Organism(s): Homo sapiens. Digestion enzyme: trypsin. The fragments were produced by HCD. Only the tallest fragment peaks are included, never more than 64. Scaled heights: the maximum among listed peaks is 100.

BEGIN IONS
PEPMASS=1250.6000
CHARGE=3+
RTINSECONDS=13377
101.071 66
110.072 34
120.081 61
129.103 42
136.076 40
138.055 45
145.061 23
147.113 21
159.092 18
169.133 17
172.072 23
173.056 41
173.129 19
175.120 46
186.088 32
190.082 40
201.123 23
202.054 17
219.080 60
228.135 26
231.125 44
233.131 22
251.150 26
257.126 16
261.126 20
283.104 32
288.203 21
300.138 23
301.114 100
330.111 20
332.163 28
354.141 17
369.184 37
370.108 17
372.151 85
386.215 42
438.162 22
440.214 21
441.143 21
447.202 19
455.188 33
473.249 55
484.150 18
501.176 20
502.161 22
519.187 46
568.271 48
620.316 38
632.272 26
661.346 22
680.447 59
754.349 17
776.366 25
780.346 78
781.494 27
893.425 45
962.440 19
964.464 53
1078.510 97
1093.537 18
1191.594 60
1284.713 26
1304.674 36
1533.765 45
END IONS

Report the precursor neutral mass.
3748.778 Da, where the mass equals 3 times (m/z − 1.00728).

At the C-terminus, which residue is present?
Arginine [R].

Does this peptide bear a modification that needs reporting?
Yes, the peptide bears oxidation on M5 and carbamidomethylation on C28.

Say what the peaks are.
y1 +R 175.120, y3 +PN 386.215, y4 +S 473.249, y5 +F 620.316, y6 +C[+57.0215] 780.346, y7 +L 893.425, y8 +A 964.464, y9 +N 1078.510, y10 +I 1191.594, y11 +I 1304.674, y14 +GGD 1533.765, b2 +DG 173.056, b3 +Q 301.114, b4 +A 372.151, b5 +M[+15.9949] 519.187, b6 +L 632.272, y3-17 369.184, b3-18 283.104, b4-18 354.141, b5-64 455.188, b5-18 501.176, b5-17 502.161, b6-64 568.271, b7-64 754.349, a2 145.061, int. GQ 186.088, int. AM[+15.9949] 219.080, int. LN 228.135, int. M[+15.9949]L-28 233.131, int. HL 251.150, int. GQA 257.126, int. M[+15.9949]L 261.126, int. AM[+15.9949]L 332.163, Imm-Q 101.071, Imm-H 110.072, Imm-F 120.081, Imm-Y 136.076, Imm-W 159.092

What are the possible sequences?
DGQAM[+15.9949]LWDLNEGKHLYTLDGGDIINALC[+57.0215]FSPNR
Chance of being right: 0.99

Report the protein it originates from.
Small ribosomal subunit protein RACK1 (RACK1, P63244), residues 213 to 245.